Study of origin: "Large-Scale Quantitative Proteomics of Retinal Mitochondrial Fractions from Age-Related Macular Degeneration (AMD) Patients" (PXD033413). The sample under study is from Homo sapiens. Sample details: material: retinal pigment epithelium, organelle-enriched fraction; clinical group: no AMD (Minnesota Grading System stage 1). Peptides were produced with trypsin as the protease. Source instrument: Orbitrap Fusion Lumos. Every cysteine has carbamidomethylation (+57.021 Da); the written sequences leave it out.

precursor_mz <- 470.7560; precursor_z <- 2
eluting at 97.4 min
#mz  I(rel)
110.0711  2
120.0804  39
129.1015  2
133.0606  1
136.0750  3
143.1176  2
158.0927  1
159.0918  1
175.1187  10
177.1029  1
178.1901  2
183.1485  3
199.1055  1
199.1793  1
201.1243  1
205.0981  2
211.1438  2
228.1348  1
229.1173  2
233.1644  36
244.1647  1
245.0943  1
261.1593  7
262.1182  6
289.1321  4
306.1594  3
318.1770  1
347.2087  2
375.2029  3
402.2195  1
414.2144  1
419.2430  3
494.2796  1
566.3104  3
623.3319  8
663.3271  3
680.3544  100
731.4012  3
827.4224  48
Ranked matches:
* IFGGFLMR (prob. 99%)
PTMs: none; Formula: C45H69N11O9S; Bond coverage: 7 of 7; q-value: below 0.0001; Protein: Acyl-coenzyme A thioesterase 9, mitochondrial (ACOT9, Q9Y305); Taxon: Homo sapiens; Neutral mass: 939.497 Da; Order not shown by the fragments: none
Fragment matches:
120.0804,imm F
158.0927,y1-NH3
175.1187,y1
177.1029,int(FG-CO)
205.0981,int(FG)
233.1644,a2
261.1593,b2
262.1182,int(FGG)
289.1321,y2-NH3
306.1594,y2
318.1770,b3
347.2087,a4
375.2029,b4
402.2195,y3-NH3
414.2144,y7++
419.2430,y3
566.3104,y4
623.3319,y5
663.3271,y6-NH3
680.3544,y6
827.4224,y7